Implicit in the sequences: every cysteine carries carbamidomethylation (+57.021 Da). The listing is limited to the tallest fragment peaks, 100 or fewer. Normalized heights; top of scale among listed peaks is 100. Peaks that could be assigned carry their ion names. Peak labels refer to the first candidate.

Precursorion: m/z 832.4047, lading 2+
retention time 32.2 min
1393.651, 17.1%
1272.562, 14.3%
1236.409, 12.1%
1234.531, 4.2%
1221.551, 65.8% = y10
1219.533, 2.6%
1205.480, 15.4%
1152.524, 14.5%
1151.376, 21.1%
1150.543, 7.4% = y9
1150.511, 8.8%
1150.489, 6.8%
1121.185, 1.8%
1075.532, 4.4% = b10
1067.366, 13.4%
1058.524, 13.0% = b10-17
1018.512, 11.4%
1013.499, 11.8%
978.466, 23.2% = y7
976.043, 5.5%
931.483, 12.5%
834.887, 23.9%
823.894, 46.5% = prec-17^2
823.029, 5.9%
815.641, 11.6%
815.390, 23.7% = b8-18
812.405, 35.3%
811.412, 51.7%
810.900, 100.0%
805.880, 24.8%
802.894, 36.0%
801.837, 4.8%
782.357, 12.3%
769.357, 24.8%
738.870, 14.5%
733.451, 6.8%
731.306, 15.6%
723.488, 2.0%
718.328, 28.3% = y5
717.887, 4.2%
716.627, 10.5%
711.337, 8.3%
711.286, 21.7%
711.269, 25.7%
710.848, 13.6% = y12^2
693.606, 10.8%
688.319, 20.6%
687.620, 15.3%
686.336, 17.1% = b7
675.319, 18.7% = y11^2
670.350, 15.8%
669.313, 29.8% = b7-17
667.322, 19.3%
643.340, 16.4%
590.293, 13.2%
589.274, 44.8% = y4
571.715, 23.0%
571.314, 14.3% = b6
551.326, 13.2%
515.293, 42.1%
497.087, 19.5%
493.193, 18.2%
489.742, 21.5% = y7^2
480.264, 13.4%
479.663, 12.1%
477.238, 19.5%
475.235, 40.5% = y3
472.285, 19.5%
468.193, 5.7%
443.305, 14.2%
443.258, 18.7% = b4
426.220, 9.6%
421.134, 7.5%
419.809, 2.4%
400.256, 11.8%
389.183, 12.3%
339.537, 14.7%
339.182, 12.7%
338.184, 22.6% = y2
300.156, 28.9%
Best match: (carb)-SIAKAGDFLENHYR, probability 75%

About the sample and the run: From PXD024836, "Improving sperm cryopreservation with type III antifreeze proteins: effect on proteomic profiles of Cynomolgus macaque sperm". Sample details: organism: Macaca fascicularis; material: sperm. The protease used was trypsin. Data were collected on timsTOF Pro.